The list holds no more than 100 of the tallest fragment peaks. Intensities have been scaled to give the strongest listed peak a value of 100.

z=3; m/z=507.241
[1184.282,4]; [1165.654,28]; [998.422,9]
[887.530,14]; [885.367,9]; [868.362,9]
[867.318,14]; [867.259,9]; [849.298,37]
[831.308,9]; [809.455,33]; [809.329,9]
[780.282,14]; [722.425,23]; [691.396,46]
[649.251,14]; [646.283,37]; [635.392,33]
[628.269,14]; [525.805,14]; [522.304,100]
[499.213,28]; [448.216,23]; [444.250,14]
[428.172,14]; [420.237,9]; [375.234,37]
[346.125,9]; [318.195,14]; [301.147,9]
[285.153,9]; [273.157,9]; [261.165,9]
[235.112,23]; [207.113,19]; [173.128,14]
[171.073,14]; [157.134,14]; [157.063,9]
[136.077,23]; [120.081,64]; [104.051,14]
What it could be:
- YASEEMSSIFSLR	99%
Mods: none | Elemental formula: C66H102N16O23S | Calculated monoisotopic mass: 1518.7024 Da | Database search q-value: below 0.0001 | Precursor neutral mass: 1518.701 Da | Residues the ladder does not order: Y1-A2, S3-M6, S11-R13
What each peak is:
m/z 522.304: y4
m/z 120.081: imm(F)
m/z 375.234: y3
m/z 635.392: y5
m/z 809.455: y7
m/z 136.077: imm(Y)
m/z 235.112: b2
m/z 722.425: y6
m/z 207.113: a2
m/z 104.051: imm(M)
m/z 318.195: y5++
m/z 780.282: b7-H2O
m/z 867.318: b8-H2O
m/z 346.125: int(SEE)
m/z 998.422: b9

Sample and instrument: Recorded for this sample: organism: Schwanniomyces etchellsii; strain: CECT 11406; material: yeast cells. Proteolysis: trypsin. MS/MS acquired on TripleTOF 6600+.